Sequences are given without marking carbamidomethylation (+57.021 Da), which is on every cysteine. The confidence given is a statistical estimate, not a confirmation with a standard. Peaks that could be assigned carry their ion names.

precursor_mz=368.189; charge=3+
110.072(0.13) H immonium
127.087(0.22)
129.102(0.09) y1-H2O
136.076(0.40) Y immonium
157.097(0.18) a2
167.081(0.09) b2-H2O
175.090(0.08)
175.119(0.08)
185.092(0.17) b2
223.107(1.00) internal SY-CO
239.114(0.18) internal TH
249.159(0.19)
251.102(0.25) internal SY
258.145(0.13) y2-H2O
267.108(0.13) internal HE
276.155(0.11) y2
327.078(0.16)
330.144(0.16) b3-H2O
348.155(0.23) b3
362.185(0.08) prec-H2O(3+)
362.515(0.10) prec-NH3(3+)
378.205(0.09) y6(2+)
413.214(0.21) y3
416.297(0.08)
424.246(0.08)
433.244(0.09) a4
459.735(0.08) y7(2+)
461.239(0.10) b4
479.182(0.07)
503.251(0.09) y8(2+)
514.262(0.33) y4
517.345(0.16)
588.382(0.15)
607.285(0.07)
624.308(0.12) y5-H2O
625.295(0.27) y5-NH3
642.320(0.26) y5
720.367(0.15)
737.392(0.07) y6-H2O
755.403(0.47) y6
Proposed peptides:
1. PSYLQTHEK - 99%
Mods: none
Formula: C49H75N13O16
Share of listed intensity explained: 79%
Backbone bonds with an ion: 7 of 8

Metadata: Derived from Homo sapiens. Proteolysis: trypsin. Dissociation method: HCD.